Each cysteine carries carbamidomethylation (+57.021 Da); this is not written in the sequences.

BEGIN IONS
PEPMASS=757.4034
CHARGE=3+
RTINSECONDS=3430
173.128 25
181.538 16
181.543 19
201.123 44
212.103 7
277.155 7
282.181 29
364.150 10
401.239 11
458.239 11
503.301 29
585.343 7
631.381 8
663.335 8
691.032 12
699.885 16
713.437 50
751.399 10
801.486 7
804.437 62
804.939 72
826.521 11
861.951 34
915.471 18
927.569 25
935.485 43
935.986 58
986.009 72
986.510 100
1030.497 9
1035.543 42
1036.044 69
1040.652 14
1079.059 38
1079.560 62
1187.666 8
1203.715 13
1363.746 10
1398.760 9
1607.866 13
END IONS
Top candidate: ISVTFDPFCYLTLPLPMKK [99%]
Modifications: only the fixed ones
Molecular formula: C108H168N22O27S2
Cleavages seen: 13 of 18
From protein: Ubiquitin carboxyl-terminal hydrolase 15 (USP15, Q9Y4E8)
Residues: 454-472
Organism: Homo sapiens
Neutral mass: 2269.188 Da
Order not fixed by the main ion series: P7-F8, P14-L15, P16-K19
Annotation: y16^2+ isotope 986.51, y16^2+ 986.01, y13^2+ isotope 804.94, y17^2+ isotope 1036.04, y13^2+ 804.44, y18^2+ isotope 1079.56, y15^2+ isotope 935.99, y6 713.44, b2 201.12, y15^2+ 935.49, y17^2+ 1035.54, y18^2+ 1079.06, y14^2+ 861.95, b3-H2O 282.18, y4 503.30, a2 173.13, y8 927.57, y9 1040.65, y13 1607.87, y10 1203.72, y7 826.52, b4 401.24, y11 1363.75, precursor-H2O^3+ 751.40, int(TFD) 364.15, b6 663.34, int(YL) 277.16

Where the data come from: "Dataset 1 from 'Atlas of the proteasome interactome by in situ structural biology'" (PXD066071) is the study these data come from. The specimen is from Homo sapiens. Conditions of this sample: treatment: in situ SDA crosslinking with UV; fraction: SEC fraction 6. Peptides were produced with trypsin as the protease. Source instrument: Orbitrap Eclipse.